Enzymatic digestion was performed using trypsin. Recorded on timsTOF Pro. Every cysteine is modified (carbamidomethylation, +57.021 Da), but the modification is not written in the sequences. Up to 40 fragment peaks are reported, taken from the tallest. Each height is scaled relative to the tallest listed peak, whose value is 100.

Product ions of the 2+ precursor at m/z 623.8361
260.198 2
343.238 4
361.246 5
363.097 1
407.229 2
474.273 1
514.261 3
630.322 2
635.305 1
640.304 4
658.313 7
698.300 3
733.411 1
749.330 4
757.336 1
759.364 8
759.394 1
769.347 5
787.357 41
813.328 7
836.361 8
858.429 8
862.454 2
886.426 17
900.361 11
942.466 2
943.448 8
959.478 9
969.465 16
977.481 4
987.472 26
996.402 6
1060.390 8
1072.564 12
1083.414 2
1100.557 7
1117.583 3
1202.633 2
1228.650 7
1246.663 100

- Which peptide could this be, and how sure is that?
  1. LRDEGSEVTLK (prob. 99%)

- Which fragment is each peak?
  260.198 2 y2+
343.238 4 y3-H2O+
361.246 5 y3+
363.097 1 ?
407.229 2 ?
474.273 1 ?
514.261 3 b4+
630.322 2 a6+
635.305 1 ?
640.304 4 b6-H2O+
658.313 7 b6+
698.300 3 ?
733.411 1 y7+
749.330 4 ?
757.336 1 ?
759.364 8 a7+
759.394 1 ?
769.347 5 b7-H2O+
787.357 41 b7+
813.328 7 ?
836.361 8 ?
858.429 8 a8+
862.454 2 y8+
886.426 17 b8+
900.361 11 ?
942.466 2 ?
943.448 8 ?
959.478 9 y9-H2O+
969.465 16 b9-H2O+
977.481 4 y9+
987.472 26 b9+
996.402 6 ?
1060.390 8 ?
1072.564 12 a10+
1083.414 2 ?
1100.557 7 b10+
1117.583 3 ?
1202.633 2 ?
1228.650 7 ?
1246.663 100 precursor+

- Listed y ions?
  y2, y3, y7, y8 and y9.

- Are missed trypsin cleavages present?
  The enzyme failed to cut after R2, giving a count of 1.